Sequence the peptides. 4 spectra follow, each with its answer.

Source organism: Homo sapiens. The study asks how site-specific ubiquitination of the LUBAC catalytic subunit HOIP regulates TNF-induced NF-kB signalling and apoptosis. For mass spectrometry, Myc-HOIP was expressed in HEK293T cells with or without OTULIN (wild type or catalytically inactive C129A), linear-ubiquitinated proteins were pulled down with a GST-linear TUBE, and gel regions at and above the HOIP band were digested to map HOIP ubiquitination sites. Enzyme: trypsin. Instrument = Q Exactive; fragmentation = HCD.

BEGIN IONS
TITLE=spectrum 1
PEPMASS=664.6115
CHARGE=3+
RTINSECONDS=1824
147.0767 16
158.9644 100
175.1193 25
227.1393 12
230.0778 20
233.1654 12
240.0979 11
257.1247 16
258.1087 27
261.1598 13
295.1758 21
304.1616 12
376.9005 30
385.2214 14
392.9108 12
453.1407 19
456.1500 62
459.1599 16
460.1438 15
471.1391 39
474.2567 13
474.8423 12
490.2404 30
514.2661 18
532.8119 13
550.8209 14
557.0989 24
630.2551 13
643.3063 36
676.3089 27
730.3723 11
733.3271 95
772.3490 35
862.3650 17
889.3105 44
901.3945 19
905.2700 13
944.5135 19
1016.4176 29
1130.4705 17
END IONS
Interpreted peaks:
m/z 175.1193: y1
m/z 304.1616: y2
m/z 490.2404: y3
m/z 676.3089: y5
m/z 733.3271: y6
m/z 862.3650: y7
m/z 385.2214: b3
m/z 514.2661: b4
m/z 643.3063: b5
m/z 772.3490: b6
m/z 901.3945: b7
m/z 1016.4176: b8
m/z 1130.4705: b9
m/z 630.2551: b10^2+
First choice: RLDEEEEDNEGGEWER - very strong

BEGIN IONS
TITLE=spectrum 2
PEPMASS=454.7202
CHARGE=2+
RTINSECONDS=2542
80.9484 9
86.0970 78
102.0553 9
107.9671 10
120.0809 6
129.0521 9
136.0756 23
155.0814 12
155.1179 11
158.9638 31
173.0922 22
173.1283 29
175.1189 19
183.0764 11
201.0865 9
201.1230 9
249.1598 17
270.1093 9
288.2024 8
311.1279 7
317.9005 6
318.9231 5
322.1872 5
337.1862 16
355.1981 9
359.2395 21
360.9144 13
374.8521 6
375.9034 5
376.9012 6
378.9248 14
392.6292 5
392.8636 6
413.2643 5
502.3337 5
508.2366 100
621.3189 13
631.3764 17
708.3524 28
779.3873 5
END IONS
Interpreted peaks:
m/z 175.1189: y1
m/z 288.2024: y2
m/z 359.2395: y3
m/z 508.2366: y4
m/z 621.3189: y5
m/z 708.3524: y6
m/z 779.3873: y7
m/z 201.0865: b2
m/z 183.0764: b2-18
m/z 270.1093: b3-18
m/z 102.0553: a1
m/z 173.0922: a2
m/z 173.1283: SI-28 internal
m/z 201.1230: SI internal
m/z 86.0970: immonium L/I
First choice: EASIC[+45.9877]ALR - strong

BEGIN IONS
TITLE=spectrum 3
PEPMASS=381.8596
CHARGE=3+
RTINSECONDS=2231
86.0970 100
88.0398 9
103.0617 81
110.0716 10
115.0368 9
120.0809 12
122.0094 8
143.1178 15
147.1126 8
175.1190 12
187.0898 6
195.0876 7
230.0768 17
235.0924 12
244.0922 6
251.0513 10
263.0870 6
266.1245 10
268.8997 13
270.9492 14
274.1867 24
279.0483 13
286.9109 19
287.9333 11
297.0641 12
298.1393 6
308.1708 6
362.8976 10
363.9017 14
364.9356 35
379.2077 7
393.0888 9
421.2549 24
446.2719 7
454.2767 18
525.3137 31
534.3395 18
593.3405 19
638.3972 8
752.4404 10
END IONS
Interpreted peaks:
m/z 147.1126: y1
m/z 454.2767: y4
m/z 525.3137: y5
m/z 638.3972: y6
m/z 752.4404: y7
m/z 263.0870: b2
m/z 235.0924: a2
m/z 266.1245: AGH internal
m/z 308.1708: GHL internal
m/z 379.2077: IAGH internal
m/z 393.0888: C[+45.9877]EN internal
m/z 86.0970: immonium L/I
m/z 110.0716: immonium H
First choice: LC[+45.9877]ENIAGHLK - strong

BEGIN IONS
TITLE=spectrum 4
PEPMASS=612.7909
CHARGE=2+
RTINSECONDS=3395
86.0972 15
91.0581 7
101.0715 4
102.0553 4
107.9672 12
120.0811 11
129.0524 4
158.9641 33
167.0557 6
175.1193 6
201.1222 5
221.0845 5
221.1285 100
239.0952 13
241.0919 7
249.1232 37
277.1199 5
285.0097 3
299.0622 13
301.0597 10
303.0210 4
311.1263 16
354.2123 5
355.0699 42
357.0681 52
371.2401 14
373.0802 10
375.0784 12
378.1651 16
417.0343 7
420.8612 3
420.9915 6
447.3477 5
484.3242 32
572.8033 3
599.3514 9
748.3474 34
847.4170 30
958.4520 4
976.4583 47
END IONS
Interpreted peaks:
m/z 175.1193: y1
m/z 371.2401: y3
m/z 484.3242: y4
m/z 599.3514: y5
m/z 748.3474: y6
m/z 847.4170: y7
m/z 976.4583: y8
m/z 249.1232: b2
m/z 378.1651: b3
m/z 354.2123: y3-17
m/z 958.4520: y8-18
m/z 221.1285: a2
m/z 277.1199: FE internal
m/z 86.0972: immonium L/I
m/z 102.0553: immonium E
m/z 120.0811: immonium F
First choice: TFEVC[+45.9877]DLPVR - strong